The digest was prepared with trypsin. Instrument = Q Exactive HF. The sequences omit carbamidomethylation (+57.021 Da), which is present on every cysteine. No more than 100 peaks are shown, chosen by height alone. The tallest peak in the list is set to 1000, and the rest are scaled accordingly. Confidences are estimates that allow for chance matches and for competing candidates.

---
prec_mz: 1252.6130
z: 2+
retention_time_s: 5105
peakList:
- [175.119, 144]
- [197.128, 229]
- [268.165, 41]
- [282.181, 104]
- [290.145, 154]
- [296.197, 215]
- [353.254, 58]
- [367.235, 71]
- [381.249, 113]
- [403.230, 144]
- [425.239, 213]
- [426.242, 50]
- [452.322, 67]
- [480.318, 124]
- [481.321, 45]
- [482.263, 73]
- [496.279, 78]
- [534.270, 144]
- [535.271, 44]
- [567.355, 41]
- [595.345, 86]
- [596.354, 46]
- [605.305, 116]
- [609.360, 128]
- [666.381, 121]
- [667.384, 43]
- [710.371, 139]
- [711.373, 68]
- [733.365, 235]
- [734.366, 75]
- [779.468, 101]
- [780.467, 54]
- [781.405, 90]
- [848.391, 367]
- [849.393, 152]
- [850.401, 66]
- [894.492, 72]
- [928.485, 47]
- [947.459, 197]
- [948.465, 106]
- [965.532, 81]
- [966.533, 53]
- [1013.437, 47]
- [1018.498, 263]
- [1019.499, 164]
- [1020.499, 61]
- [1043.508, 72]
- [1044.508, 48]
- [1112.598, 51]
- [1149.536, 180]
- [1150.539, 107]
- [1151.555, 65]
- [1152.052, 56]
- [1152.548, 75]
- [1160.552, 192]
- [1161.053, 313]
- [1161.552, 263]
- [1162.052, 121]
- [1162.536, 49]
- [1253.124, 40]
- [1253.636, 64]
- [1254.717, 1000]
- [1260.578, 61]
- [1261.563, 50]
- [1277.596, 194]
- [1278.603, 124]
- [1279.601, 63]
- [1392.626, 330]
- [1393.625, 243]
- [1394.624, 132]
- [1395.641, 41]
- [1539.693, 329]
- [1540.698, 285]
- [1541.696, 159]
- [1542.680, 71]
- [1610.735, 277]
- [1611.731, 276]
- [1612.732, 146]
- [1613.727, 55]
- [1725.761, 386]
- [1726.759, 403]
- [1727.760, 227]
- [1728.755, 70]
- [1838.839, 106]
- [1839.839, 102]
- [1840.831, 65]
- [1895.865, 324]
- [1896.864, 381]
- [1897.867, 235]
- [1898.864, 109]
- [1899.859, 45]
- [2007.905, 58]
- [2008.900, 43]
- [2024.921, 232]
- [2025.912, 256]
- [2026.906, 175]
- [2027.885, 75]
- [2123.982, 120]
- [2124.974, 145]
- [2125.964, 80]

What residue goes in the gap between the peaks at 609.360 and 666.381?
Between the peaks lies a gap of 57.021, matching glycine (G), for which the residue mass is 57.021.

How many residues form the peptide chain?
23 residues in total.

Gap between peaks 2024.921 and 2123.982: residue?
The residue mass of valine (V) is 99.068, which matches the gap of 99.061.

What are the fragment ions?
mz,ion
175.12,y1 +R
290.15,y2 +D
403.23,y3 +I
534.27,y4 +M
605.31,y5 +A
733.37,y6 +Q
848.39,y7 +D
947.46,y8 +V
1018.50,y9 +A
1149.54,y10 +M
1277.60,y11 +Q
1392.63,y12 +D
1539.69,y13 +F
1610.74,y14 +A
1725.76,y15 +D
1838.84,y16 +L
1895.87,y17 +G
2024.92,y18 +E
2123.98,y19 +V
1160.55,y21++ +PV
282.18,b3 +IAP
381.25,b4 +V
480.32,b5 +V
609.36,b6 +E
666.38,b7 +G
779.47,b8 +L
894.49,b9 +D
965.53,b10 +A
1112.60,b11 +F
1260.58,y11-NH3
353.25,a4
452.32,a5
197.13,int PV
268.17,int APV
296.20,int PVV
367.24,int APVV
425.24,int PVVE
482.26,int PVVEG
595.35,int PVVEGL
426.24,int PVVE iso1
481.32,b5 iso1
535.27,y4 iso1
596.35,int PVVEGL iso1
667.38,b7 iso1
734.37,y6 iso1
780.47,b8 iso1
849.39,y7 iso1
850.40,y7 iso2
948.47,y8 iso1
966.53,b10 iso1
1019.50,y9 iso1
1020.50,y9 iso2
1150.54,y10 iso1
1161.05,y21++ iso1
1161.55,y21++ iso2
1162.05,y21++ iso3
1278.60,y11 iso1
1279.60,y11 iso2
1393.63,y12 iso1
1394.62,y12 iso2
1540.70,y13 iso1
1541.70,y13 iso2
1611.73,y14 iso1
1612.73,y14 iso2
1613.73,y14 iso3
1726.76,y15 iso1
1727.76,y15 iso2
1728.76,y15 iso3
1839.84,y16 iso1
1840.83,y16 iso2
1896.86,y17 iso1
1897.87,y17 iso2
1898.86,y17 iso3
2025.91,y18 iso1
2026.91,y18 iso2
2124.97,y19 iso1
2125.96,y19 iso2

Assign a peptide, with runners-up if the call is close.
IAPVVEGLDAFDQMAVDQAMIDR
Match probability: 99%